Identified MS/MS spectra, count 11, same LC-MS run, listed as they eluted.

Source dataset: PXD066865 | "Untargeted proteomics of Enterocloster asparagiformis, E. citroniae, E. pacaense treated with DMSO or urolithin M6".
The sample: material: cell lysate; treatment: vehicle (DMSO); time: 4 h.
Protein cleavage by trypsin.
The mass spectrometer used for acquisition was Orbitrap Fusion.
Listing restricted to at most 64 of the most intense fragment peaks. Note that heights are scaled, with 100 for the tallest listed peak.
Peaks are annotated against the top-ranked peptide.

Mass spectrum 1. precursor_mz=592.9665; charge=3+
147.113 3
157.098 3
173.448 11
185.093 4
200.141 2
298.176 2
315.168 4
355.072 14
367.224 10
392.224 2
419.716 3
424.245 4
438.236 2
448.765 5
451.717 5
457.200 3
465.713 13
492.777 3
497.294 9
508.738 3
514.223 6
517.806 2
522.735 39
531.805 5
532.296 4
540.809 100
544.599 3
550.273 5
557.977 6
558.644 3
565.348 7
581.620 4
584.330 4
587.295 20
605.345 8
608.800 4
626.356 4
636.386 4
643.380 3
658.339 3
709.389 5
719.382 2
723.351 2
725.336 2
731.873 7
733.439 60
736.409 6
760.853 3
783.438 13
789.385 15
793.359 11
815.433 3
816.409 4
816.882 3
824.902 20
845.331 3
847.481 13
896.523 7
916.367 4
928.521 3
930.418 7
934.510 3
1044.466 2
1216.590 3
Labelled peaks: 147.113 -> y1 | 565.348 -> y4 | 636.386 -> y5 | 733.439 -> y6 | 367.224 -> y6(2+) | 847.481 -> y7 | 424.245 -> y7(2+) | 492.777 -> y8(2+) | 1216.590 -> y10 | 608.800 -> y10(2+) | 658.339 -> y11(2+) | 731.873 -> y12(2+) | 789.385 -> y13(2+) | 824.902 -> y14(2+) | 550.273 -> y14(3+) | 200.141 -> b2 | 315.168 -> b3 | 793.359 -> b7 | 930.418 -> b8 | 465.713 -> b8(2+) | 1044.466 -> b9 | 522.735 -> b9(2+) | 723.351 -> y12-17(2+) | 457.200 -> b8-17(2+) | 514.223 -> b9-17(2+) | 587.295 -> precursor-17(3+)
Leading candidate: KADFVAC[+58.0055]HNPAYVRK
Assignment confidence: probable

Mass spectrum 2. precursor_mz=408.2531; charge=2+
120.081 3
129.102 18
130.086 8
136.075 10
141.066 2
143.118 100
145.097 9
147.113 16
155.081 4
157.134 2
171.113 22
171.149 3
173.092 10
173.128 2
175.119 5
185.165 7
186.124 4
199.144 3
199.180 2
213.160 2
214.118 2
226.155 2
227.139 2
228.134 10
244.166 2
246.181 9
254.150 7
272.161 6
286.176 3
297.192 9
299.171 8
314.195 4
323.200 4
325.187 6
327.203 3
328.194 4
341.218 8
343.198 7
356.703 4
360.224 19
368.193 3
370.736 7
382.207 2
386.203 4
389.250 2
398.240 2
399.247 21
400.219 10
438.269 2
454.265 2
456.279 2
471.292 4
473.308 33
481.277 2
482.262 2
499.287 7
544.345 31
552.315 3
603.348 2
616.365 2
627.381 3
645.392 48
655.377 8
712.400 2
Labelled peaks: 147.113 -> y1 | 246.181 -> y2 | 360.224 -> y3 | 473.308 -> y4 | 544.345 -> y5 | 645.392 -> y6 | 323.200 -> y6(2+) | 171.113 -> b2 | 272.161 -> b3 | 343.198 -> b4 | 456.279 -> b5 | 129.102 -> y1-18 | 130.086 -> y1-17 | 627.381 -> y6-18 | 314.195 -> y6-18(2+) | 370.736 -> y7-18(2+) | 254.150 -> b3-18 | 325.187 -> b4-18 | 438.269 -> b5-18 | 552.315 -> b6-18 | 143.118 -> a2 | 244.166 -> a3 | 399.247 -> precursor-18(2+) | 145.097 -> int(TA-28) | 155.081 -> int(TA-18) | 173.092 -> int(TA) | 186.124 -> int(NV-28) | 214.118 -> int(NV) | 228.134 -> int(IN) | 286.176 -> int(LTA) | 299.171 -> int(AIN) | 327.203 -> int(INV) | 398.240 -> int(AINV) | 400.219 -> int(TAIN)
Leading candidate: GLTAINVK
Assignment confidence: confident
Chemical formula: C36H66N10O11
Error: +0.5 ppm

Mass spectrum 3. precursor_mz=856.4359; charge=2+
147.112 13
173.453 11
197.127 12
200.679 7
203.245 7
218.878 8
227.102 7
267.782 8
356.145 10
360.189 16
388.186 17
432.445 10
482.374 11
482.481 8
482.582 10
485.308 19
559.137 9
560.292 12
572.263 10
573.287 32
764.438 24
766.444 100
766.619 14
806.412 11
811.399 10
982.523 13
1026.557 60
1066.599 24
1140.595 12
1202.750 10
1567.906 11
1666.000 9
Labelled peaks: 147.112 -> y1 | 485.308 -> y5 | 766.444 -> y8 | 1026.557 -> y10 | 1140.595 -> y11 | 572.263 -> b5
Leading candidate: LNTNENPYPPSPGAIK
Assignment confidence: probable
Chemical formula: C76H118N20O25
Error: -0.3 ppm

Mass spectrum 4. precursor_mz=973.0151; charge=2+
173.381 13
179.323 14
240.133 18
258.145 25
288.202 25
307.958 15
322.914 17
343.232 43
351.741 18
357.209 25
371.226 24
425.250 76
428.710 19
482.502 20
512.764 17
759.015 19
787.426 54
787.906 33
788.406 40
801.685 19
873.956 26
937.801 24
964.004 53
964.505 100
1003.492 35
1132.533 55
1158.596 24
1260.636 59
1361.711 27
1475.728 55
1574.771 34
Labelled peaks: 288.202 -> y2 | 787.426 -> y6 | 1003.492 -> y8 | 1132.533 -> y9 | 1260.636 -> y10 | 1475.728 -> y12 | 787.906 -> y13(2+) | 258.145 -> b3 | 371.226 -> b4 | 1158.596 -> b11 | 240.133 -> b3-18 | 343.232 -> a4 | 964.004 -> precursor-18(2+) | 964.505 -> precursor-17(2+) | 357.209 -> int(SGIV) | 788.406 -> y13(2+) isotope
Leading candidate: LSGIVNTKETDQEELLR
Assignment confidence: confident
Chemical formula: C82H141N23O31
Error: -0.4 ppm

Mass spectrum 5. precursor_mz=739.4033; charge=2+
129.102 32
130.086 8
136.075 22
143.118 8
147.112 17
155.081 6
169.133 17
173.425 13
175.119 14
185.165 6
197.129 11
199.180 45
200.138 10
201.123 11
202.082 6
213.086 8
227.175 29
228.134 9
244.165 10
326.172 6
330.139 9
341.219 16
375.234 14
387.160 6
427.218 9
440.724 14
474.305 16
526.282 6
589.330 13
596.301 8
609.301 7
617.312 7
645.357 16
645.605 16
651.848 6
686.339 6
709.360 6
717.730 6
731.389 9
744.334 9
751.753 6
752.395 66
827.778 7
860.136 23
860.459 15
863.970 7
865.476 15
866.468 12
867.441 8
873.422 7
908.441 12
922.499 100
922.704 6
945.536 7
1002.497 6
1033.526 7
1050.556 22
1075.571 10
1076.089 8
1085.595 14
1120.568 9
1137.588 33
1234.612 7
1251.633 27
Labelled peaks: 175.119 -> y1 | 375.234 -> y3 | 474.305 -> y4 | 589.330 -> y5 | 752.395 -> y6 | 865.476 -> y7 | 922.499 -> y8 | 1050.556 -> y9 | 1137.588 -> y10 | 1251.633 -> y11 | 227.175 -> b2 | 341.219 -> b3 | 1033.526 -> y9-17 | 1120.568 -> y10-17 | 1234.612 -> y11-17 | 617.312 -> y11-18(2+) | 596.301 -> b6-17 | 199.180 -> a2 | 200.138 -> int(LN-28) | 201.123 -> int(VT) | 202.082 -> int(NS) | 228.134 -> int(LN) | 330.139 -> int(NSQ) | 387.160 -> int(NSQG) | 136.075 -> Imm-Y
Leading candidate: LLNSQGIYDVTVR
Assignment confidence: confident
Chemical formula: C65H108N18O21
Error: -1.1 ppm

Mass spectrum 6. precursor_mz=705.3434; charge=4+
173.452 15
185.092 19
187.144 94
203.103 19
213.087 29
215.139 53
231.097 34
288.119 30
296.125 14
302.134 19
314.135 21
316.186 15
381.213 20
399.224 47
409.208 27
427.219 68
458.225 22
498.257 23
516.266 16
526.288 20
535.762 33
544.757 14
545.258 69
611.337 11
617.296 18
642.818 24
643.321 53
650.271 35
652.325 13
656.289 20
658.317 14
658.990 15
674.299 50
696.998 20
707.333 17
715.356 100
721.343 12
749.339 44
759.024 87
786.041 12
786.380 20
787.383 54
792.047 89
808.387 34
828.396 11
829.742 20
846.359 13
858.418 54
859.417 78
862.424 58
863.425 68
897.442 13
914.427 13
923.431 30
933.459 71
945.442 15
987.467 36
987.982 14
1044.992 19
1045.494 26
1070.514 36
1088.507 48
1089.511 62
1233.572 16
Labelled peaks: 650.271 -> y4 | 749.339 -> y5 | 862.424 -> y6 | 933.459 -> y7 | 1070.514 -> y8 | 535.762 -> y8(2+) | 1233.572 -> y9 | 617.296 -> y9(2+) | 715.356 -> y11(2+) | 808.387 -> y13(2+) | 923.431 -> y15(2+) | 1044.992 -> y17(2+) | 696.998 -> y17(3+) | 759.024 -> y18(3+) | 792.047 -> y19(3+) | 829.742 -> y20(3+) | 863.425 -> y21(3+) | 231.097 -> b2 | 658.317 -> y10-17(2+) | 914.427 -> y15-18(2+) | 213.087 -> b2-18 | 314.135 -> b3-18 | 427.219 -> b4-18 | 526.288 -> b5-18 | 203.103 -> a2 | 187.144 -> int(TI-28) | 215.139 -> int(TI) | 288.119 -> int(ETG) | 316.186 -> int(TTI) | 1045.494 -> y17(2+) isotope
Leading candidate: ETTIVWDKETGEPVYHAIVWQC[+58.0055]R
Assignment confidence: probable

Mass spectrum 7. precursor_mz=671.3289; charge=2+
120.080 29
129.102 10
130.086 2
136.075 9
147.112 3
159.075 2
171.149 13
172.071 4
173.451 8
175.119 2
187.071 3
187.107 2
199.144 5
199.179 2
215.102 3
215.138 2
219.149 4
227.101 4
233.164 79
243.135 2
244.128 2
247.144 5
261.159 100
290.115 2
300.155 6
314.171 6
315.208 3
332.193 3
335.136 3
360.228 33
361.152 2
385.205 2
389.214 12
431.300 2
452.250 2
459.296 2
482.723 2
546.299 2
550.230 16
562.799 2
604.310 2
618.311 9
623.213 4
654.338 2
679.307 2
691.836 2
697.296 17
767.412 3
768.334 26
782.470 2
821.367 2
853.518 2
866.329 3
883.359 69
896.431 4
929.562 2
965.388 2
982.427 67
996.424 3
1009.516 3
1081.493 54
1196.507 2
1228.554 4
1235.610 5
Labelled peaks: 147.112 -> y1 | 332.193 -> y3 | 389.214 -> y4 | 550.230 -> y5 | 697.296 -> y6 | 768.334 -> y7 | 883.359 -> y8 | 982.427 -> y9 | 1228.554 -> y11 | 261.159 -> b2 | 360.228 -> b3 | 459.296 -> b4 | 1081.493 -> b10 | 129.102 -> y1-18 | 130.086 -> y1-17 | 244.128 -> y2-17 | 866.329 -> y8-17 | 233.164 -> a2 | 431.300 -> a4 | 159.075 -> int(DA-28) | 171.149 -> int(VV-28) | 187.071 -> int(DA) | 187.107 -> int(VD-28) | 199.144 -> int(VV) | 215.102 -> int(VD) | 219.149 -> int(FV-28) | 247.144 -> int(FV) | 314.171 -> int(VVD) | 385.205 -> int(VVDA) | 120.080 -> Imm-F
Leading candidate: LFVVDAFC[+58.0055]GANK
Assignment confidence: probable

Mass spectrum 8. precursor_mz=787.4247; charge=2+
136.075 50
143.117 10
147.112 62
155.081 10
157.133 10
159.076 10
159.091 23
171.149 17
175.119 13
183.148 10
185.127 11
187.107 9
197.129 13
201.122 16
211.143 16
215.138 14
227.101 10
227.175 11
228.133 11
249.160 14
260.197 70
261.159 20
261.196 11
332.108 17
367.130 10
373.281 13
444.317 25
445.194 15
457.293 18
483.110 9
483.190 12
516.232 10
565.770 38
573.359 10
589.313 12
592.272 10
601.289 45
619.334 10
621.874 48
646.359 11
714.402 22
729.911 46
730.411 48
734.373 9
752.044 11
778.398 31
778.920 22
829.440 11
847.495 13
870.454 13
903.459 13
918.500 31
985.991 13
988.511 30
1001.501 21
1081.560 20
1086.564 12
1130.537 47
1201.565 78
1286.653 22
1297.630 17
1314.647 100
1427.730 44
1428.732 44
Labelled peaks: 147.112 -> y1 | 260.197 -> y2 | 373.281 -> y3 | 444.317 -> y4 | 573.359 -> y5 | 457.293 -> y8(2+) | 621.874 -> y11(2+) | 729.911 -> y13(2+) | 332.108 -> b3 | 445.194 -> b4 | 1001.501 -> b9 | 1130.537 -> b10 | 565.770 -> b10(2+) | 1201.565 -> b11 | 601.289 -> b11(2+) | 1314.647 -> b12 | 1427.730 -> b13 | 1297.630 -> b12-17 | 1286.653 -> a12 | 778.920 -> precursor-17(2+) | 157.133 -> int(IA-28) | 185.127 -> int(IA) | 197.129 -> int(LT-18) | 215.138 -> int(LT) | 227.175 -> int(LL) | 730.411 -> y13(2+) isotope | 1428.732 -> b13 isotope
Leading candidate: DTDLTDRIAEALLK
Assignment confidence: confident
Chemical formula: C67H116N18O25
Error: -0.7 ppm

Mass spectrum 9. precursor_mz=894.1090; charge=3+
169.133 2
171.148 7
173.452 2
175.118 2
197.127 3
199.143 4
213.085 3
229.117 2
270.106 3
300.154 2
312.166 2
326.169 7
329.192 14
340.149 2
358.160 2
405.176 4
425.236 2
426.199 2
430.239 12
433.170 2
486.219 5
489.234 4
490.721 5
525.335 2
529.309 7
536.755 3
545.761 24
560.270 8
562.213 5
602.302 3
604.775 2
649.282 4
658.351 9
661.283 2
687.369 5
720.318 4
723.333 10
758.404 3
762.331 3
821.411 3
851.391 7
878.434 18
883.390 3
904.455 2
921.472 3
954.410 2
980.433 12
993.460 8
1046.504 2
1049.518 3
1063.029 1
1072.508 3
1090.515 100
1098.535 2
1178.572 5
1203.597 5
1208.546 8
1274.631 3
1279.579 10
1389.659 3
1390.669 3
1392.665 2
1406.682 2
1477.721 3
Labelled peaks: 175.118 -> y1 | 329.192 -> y3 | 430.239 -> y4 | 529.309 -> y5 | 658.351 -> y6 | 821.411 -> y7 | 878.434 -> y8 | 993.460 -> y9 | 1090.515 -> y10 | 545.761 -> y10(2+) | 1203.597 -> y11 | 602.302 -> y11(2+) | 1274.631 -> y12 | 1389.659 -> y13 | 199.143 -> b2 | 687.369 -> b6 | 758.404 -> b7 | 921.472 -> b8 | 1049.518 -> b9 | 1178.572 -> b10 | 1406.682 -> b12 | 1477.721 -> b13 | 312.166 -> y3-17 | 1072.508 -> y10-18 | 536.755 -> y10-18(2+) | 171.148 -> a2 | 169.133 -> int(VP-28) | 197.127 -> int(VP) | 213.085 -> int(PD) | 229.117 -> int(VE) | 270.106 -> int(PDG) | 300.154 -> int(LDA) | 326.169 -> int(PVE) | 340.149 -> int(ELD-18) | 358.160 -> int(ELD) | 425.236 -> int(VPVE) | 433.170 -> int(PDGY) | 486.219 -> int(QELD) | 489.234 -> int(PVEY) | 560.270 -> int(PVEYA) | 562.213 -> int(PDGYE) | 661.283 -> int(PDGYEV) | 723.333 -> int(PVEYAY) | 1390.669 -> y13 isotope
Leading candidate: VVPVEYAYQELDALPDGYEVTPGR
Assignment confidence: confident
Chemical formula: C122H182N28O40
Error: -0.6 ppm

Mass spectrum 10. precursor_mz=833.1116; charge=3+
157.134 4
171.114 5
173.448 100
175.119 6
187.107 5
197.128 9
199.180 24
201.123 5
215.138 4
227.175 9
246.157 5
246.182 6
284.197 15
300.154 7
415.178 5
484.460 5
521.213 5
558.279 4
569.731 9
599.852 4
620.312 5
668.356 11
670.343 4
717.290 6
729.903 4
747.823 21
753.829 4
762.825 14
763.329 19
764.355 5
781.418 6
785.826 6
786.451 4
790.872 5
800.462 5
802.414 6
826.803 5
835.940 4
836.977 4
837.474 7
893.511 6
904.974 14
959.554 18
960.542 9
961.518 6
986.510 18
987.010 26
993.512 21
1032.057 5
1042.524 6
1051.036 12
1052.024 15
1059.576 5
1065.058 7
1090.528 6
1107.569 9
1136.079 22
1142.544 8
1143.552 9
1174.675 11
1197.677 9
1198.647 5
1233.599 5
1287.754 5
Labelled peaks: 246.182 -> y2 | 959.554 -> y8 | 1174.675 -> y10 | 1287.754 -> y11 | 904.974 -> y16(2+) | 986.510 -> y17(2+) | 1051.036 -> y18(2+) | 1107.569 -> y19(2+) | 1136.079 -> y20(2+) | 227.175 -> b2 | 284.197 -> b3 | 1042.524 -> y18-17(2+) | 199.180 -> a2 | 300.154 -> int(GLE) | 987.010 -> y17(2+) isotope
Leading candidate: ILGLEYGADDYISKPFNILEVK
Assignment confidence: probable
Chemical formula: C117H181N25O35
Error: -0.9 ppm

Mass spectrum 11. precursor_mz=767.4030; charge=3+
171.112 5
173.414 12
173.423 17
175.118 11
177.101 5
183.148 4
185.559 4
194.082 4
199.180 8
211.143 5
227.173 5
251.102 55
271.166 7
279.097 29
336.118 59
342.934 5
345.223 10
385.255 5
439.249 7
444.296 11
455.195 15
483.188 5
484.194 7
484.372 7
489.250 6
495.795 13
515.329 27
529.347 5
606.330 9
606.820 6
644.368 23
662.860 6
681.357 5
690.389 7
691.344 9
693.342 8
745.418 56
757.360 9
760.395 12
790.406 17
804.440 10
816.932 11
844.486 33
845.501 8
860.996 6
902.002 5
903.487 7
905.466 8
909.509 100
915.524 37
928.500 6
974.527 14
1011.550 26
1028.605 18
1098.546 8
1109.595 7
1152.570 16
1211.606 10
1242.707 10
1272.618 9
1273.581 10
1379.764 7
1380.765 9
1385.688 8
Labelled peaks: 175.118 -> y1 | 345.223 -> y3 | 444.296 -> y4 | 515.329 -> y5 | 644.368 -> y6 | 745.418 -> y7 | 844.486 -> y8 | 915.524 -> y9 | 1028.605 -> y10 | 1242.707 -> y12 | 1379.764 -> y13 | 690.389 -> y13(2+) | 804.440 -> y15(2+) | 909.509 -> y17(2+) | 1011.550 -> y19(2+) | 279.097 -> b2 | 336.118 -> b3 | 483.188 -> b4 | 1385.688 -> b12 | 693.342 -> b12(2+) | 974.527 -> y18-17(2+) | 251.102 -> a2 | 455.195 -> a4 | 171.112 -> int(AV) | 183.148 -> int(PI-28) | 199.180 -> int(IL-28) | 211.143 -> int(PI) | 227.173 -> int(IL) | 691.344 -> int(PILDHD) | 1380.765 -> y13 isotope
Leading candidate: DYGFPILDHDVIAVTEAVVAR
Assignment confidence: confident
Chemical formula: C105H162N26O32
Error: +1.0 ppm